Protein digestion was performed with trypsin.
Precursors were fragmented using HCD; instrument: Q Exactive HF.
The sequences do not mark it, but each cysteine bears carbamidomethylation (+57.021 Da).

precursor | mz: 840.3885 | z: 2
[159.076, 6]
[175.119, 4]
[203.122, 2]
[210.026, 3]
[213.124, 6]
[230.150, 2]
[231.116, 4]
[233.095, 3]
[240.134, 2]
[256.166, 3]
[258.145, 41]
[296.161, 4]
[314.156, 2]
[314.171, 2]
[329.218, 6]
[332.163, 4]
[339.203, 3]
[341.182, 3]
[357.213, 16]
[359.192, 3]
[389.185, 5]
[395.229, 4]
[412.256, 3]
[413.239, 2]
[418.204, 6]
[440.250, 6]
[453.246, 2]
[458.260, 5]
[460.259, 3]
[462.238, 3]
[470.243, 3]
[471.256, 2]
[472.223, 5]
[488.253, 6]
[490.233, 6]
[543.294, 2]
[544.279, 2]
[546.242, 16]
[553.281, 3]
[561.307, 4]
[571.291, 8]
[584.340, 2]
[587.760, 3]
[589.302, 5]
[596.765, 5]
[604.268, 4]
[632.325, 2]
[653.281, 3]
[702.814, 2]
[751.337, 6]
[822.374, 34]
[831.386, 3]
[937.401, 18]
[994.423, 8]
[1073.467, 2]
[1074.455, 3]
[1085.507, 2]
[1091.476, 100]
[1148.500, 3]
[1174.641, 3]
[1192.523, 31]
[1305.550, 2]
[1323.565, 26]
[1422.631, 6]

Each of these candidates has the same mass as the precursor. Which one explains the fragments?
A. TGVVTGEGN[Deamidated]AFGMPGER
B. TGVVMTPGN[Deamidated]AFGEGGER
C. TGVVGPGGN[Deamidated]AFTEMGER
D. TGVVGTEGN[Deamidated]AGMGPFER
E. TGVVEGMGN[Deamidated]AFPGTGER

Chosen: B (TGVVMTPGN[Deamidated]AFGEGGER).

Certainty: 0.99
Ion assignments: 159.076 is b2; 175.119 is y1; 203.122 is internal-VM-CO; 230.150 is a3; 231.116 is internal-VM; 233.095 is internal-MT; 240.134 is b3-H2O; 256.166 is internal-GVV; 258.145 is b3; 314.156 is internal-VMT-H2O; 329.218 is a4; 332.163 is internal-VMT; 339.203 is b4-H2O; 357.213 is b4; 418.204 is y4; 460.259 is a5; 470.243 is b5-H2O; 488.253 is b5; 546.242 is y11++; 561.307 is a6; 571.291 is b6-H2O; 587.760 is y12-H2O++; 589.302 is b6; 596.765 is y12++; 604.268 is y6; 653.281 is y13-H2O++; 702.814 is y14-H2O++; 751.337 is y7; 822.374 is y8; 831.386 is p-H2O++; 937.401 is y9; 994.423 is y10; 1073.467 is y11-H2O; 1074.455 is y11-NH3; 1091.476 is y11; 1192.523 is y12; 1305.550 is y13-H2O; 1323.565 is y13; 1422.631 is y14